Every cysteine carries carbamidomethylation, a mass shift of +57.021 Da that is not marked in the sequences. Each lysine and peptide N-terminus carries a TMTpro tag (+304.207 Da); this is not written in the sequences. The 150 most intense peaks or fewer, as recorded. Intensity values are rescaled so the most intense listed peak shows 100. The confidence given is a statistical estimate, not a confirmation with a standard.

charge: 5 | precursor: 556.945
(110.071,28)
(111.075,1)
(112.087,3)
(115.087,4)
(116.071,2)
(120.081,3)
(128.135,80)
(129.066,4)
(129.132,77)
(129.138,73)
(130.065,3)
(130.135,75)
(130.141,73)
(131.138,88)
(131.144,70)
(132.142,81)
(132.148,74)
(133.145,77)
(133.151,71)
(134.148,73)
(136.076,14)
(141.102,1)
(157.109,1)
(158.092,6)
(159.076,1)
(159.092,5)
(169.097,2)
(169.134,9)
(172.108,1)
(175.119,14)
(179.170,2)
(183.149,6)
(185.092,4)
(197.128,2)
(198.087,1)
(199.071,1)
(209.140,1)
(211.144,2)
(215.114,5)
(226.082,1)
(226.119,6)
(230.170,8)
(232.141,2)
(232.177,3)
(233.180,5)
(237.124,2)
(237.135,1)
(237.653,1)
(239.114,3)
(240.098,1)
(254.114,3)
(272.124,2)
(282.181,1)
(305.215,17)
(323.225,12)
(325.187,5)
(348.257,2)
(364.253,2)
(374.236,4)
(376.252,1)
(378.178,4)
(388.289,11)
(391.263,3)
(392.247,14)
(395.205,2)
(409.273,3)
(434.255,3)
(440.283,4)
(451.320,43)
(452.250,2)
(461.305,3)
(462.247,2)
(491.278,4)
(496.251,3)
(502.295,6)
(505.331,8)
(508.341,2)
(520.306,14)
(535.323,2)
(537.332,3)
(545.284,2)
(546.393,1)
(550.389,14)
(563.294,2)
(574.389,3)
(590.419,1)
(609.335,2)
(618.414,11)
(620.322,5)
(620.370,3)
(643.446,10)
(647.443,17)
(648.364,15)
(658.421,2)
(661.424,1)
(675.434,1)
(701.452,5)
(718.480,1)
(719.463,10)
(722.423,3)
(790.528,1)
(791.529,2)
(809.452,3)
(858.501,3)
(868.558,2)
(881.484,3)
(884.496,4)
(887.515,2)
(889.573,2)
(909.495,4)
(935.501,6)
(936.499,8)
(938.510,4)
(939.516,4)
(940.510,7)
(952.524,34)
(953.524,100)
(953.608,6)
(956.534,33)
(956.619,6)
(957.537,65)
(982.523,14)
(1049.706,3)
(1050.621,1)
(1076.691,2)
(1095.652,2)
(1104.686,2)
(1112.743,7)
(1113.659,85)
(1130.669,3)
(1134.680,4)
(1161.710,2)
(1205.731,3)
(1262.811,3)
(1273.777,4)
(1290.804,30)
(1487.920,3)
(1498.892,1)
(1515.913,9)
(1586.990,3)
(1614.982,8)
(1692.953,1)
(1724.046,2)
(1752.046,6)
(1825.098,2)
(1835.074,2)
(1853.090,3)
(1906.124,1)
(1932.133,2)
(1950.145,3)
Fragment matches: 451.320 [y1], 550.389 [y2], 647.443 [y3], 718.480 [y4], 392.247 [b1], 520.306 [b2], 648.364 [b3], 858.501 [b5], 1290.804 [b6], 1515.913 [b8], 1614.982 [b9], 1752.046 [b10], 1853.090 [b11], 1950.145 [b12], 701.452 [y4-NH3], 502.295 [b2-H2O], 1273.777 [b6-NH3], 1498.892 [b8-NH3], 1835.074 [b11-H2O], 1932.133 [b12-H2O], 364.253 [a1], 620.370 [a3], 1262.811 [a6], 1487.920 [a8], 1586.990 [a9], 1724.046 [a10], 1825.098 [a11], 282.181 [PIA internal], 325.187 [PQV internal], 462.247 [PQVH internal], 563.294 [PQVHT internal], 643.446 [PLK internal], 658.421 [KPQ internal], 868.558 [PLKPQ internal], 110.071 [immonium H], 305.215 [intact tag], 128.135 [reporter ion], 129.132 [reporter ion], 129.138 [reporter ion], 130.135 [reporter ion], 130.141 [reporter ion], 131.138 [reporter ion], 131.144 [reporter ion], 132.142 [reporter ion], 132.148 [reporter ion], 133.145 [reporter ion], 133.151 [reporter ion], 134.148 [reporter ion], 111.075 [immonium H iso1]
Candidate peptides:
1. SQQPLKPQVHTPIAPVK, confident
PTMs: only the fixed ones | Share of listed intensity explained: 64% | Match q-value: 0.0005 | Source protein: SCY1-like protein 2 (Scyl2, A0A0G2JVC2) | Observed mass: 2779.689 Da | Stretches of unproven order: P4-L5, P7-Q8
Probably co-isolated: SLLTYGR (2+, m/z 557.33): 175.119 [y1], 232.141 [y2], 395.205 [y3], 496.251 [y4], 505.331 [b2], 609.335 [y5], 618.414 [b3], 719.463 [b4], 722.423 [y6]

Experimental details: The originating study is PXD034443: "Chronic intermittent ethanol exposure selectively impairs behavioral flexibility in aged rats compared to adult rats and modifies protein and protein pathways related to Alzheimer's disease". Organism(s): Rattus norvegicus. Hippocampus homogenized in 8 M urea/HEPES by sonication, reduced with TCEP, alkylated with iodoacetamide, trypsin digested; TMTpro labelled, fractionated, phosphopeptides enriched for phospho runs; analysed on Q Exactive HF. Recorded for this sample: material: hippocampus; time: aged (70 weeks old at start); tmt mix: ethanol gavage and water gavage rats; fraction: 5. The digestion used trypsin. Measurements were performed with Q Exactive HF as the instrument.